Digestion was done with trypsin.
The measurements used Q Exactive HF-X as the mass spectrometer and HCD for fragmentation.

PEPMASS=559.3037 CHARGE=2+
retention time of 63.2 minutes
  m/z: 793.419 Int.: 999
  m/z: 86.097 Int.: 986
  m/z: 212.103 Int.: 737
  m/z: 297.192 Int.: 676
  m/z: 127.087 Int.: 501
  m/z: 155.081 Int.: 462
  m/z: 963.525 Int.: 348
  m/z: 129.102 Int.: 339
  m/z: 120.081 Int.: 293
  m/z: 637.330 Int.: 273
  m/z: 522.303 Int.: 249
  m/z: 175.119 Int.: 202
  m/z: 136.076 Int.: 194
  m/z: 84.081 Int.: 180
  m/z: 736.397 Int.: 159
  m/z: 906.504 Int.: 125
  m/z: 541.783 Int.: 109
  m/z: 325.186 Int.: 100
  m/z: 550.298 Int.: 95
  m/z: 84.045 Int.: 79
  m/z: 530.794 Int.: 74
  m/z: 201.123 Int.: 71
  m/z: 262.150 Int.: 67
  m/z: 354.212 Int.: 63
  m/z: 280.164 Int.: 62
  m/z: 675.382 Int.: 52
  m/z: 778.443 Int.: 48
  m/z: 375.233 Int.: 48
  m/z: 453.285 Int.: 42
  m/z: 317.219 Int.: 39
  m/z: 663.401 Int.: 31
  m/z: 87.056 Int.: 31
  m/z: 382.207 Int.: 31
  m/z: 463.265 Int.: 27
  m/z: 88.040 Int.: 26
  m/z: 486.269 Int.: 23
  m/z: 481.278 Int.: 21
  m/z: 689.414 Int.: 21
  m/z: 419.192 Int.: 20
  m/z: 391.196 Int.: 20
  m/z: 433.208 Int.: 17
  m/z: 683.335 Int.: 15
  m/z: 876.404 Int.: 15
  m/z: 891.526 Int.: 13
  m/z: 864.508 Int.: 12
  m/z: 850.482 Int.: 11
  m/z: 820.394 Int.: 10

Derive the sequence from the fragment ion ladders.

The precursor appears at m/z 559.3037 with charge 2+; its neutral mass is 1116.593 Da.

y ladder from the C-terminus, baseline water + proton = 19.018:
y1 175.119: +156.101 = R
y2 262.150: +87.031 = S
y3 375.233: +113.083 = L/I
y4 522.303: +147.070 = F
y5 637.330: +115.027 = D
y6 736.397: +99.067 = V
y7 793.419: +57.022 = G
y8 906.504: +113.085 = L/I
y9 963.525: +57.021 = G
Gap from the last y ion to MH+: 154.08 = a gap that fits G + P (order open)

b ladder (N-terminus first), start = proton (1.007):
b2 155.081: +154.074 = a gap that fits G + P (order open)
b3 212.103: +57.022 = G
b4 325.186: +113.083 = L/I
b5 382.207: +57.021 = G
b6 481.278: +99.071 = V

That gives (154.074 Da)GLGVDFLSR; these steps do not settle the rest. Each L may be isoleucine.

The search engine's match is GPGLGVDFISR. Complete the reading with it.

The gap of 154.074 is GP, calculated 154.074.
The peptide's calculated mass is 1116.593 Da.

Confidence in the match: secure
Labelled peaks: 793.419: y_7, 86.097: immonium L/I, 212.103: b_3, 297.192: a_4, 127.087: a_2, 155.081: b_2, 963.525: y_9, 120.081: immonium F, 637.330: y_5, 522.303: y_4, 175.119: y_1, 736.397: y_6, 906.504: y_8, 325.186: b_4, 550.298: precursor-H2O^2, 530.794: y_10^2, 201.123: int(IS), 262.150: y_2, 354.212: a_5, 375.233: y_3, 453.285: a_6, 382.207: b_5, 463.265: b_6-H2O, 88.040: immonium D, 481.278: b_6, 419.192: int(GVDF)